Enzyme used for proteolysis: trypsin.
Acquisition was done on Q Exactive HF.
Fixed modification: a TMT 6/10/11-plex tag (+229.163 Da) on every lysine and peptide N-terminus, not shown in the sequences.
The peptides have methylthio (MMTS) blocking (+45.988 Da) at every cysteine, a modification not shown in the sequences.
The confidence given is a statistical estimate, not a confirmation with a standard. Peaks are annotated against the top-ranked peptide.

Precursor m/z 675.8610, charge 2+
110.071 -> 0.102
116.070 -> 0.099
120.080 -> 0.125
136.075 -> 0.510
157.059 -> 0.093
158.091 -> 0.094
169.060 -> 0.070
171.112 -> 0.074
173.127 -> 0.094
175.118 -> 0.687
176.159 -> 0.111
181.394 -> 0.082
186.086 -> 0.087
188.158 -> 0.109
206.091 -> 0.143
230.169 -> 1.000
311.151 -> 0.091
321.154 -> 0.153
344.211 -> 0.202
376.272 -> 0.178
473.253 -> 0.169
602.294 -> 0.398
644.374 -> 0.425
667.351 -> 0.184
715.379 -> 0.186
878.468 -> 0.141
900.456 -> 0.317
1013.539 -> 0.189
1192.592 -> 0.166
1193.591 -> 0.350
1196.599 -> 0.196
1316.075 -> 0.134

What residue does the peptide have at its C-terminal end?
R, that is, arginine.

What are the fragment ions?
175.118,y1 +R
878.468,y7
344.211,b1 +N
473.253,b2 +E
602.294,b3 +E
715.379,b4 +L
900.456,b6 +GQ
1013.539,b7 +L
158.091,y1-NH3
321.154,y2-NH3
667.351,parent-NH3^2
171.112,internal-LG
186.086,internal-GQ
136.075,imm(Y)
230.169,tag ion

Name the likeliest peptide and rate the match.
1. NEELGQLYR (99%)

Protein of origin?
Pyridoxine-5'-phosphate oxidase (Pnpo, O88794, Rattus norvegicus), residues 188 to 196.